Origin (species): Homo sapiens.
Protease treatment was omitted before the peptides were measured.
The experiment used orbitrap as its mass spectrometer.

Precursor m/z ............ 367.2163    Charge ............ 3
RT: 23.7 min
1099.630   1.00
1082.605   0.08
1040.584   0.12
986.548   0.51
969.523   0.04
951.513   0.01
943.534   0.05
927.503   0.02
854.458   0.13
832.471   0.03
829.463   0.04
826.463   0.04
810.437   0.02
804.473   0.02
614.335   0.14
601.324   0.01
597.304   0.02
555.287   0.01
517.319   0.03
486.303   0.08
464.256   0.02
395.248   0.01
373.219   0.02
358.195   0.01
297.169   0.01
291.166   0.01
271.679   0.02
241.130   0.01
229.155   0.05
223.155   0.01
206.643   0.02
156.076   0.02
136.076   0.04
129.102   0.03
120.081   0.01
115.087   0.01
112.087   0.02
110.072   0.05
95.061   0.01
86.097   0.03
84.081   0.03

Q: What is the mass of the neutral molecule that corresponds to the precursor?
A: 1098.627 Da, which is the difference m/z − 1.00728 multiplied by 3.

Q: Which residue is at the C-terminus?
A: Leucine or isoleucine, i.e. L/I.

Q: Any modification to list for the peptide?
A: No, none to report.

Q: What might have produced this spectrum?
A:
1) RVRSDTRPL, probability 99%

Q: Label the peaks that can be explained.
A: imm. L/I = 86.097, imm. R-NH3 = 112.087, b2-NH3^2 = 120.081, b3^2 = 206.643, y2 = 229.155, b6^2 = 358.195, b3-NH3 = 395.248, y4 = 486.303, b5-NH3 = 597.304, y5 = 601.324, b5 = 614.335, b7-NH3 = 854.458, y8 = 943.534, b8-NH3 = 951.513, precursor = 1099.630